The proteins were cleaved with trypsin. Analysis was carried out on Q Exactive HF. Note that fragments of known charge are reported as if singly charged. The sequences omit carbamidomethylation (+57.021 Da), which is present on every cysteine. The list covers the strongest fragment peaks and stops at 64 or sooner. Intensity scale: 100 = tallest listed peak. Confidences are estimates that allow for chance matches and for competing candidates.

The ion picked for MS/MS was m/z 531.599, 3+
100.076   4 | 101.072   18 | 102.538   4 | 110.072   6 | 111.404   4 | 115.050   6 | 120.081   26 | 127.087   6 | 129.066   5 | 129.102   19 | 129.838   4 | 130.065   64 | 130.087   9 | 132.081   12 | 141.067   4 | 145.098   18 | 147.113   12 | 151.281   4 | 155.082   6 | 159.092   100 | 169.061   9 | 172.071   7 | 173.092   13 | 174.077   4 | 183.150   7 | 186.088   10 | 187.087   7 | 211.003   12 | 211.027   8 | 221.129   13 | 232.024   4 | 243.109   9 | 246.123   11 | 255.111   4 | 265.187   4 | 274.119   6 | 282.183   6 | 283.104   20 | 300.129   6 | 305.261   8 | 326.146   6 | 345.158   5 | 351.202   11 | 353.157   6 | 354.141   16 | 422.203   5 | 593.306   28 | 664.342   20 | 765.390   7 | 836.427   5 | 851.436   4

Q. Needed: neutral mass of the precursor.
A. It comes to 1591.775 Da, via (m/z − 1.00728) × 3.

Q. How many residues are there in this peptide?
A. Residues: 16.

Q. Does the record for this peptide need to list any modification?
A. No, none.

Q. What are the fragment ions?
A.
y1 +K 147.113
y3 +GF 351.202
y6 +GGQ 593.306
y7 +A 664.342
y8 +T 765.390
y9 +A 836.427
b2 +QG 186.088
b3 +N 300.129
y1-H2O 129.102
y1-NH3 130.087
b2-NH3 169.061
b3-NH3 283.104
b4-H2O 353.157
b4-NH3 354.141
a1 101.072
internal-GG 115.050
internal-AG 129.066
internal-AT-CO 145.098
internal-AT-H2O 155.082
internal-GN 172.071
internal-AT 173.092
internal-GNA 243.109
internal-SW-CO 246.123
internal-SW 274.119
internal-SWA 345.158
immonium F 120.081
immonium W 159.092

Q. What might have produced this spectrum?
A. QGNALSWATAGGQGFK (confident)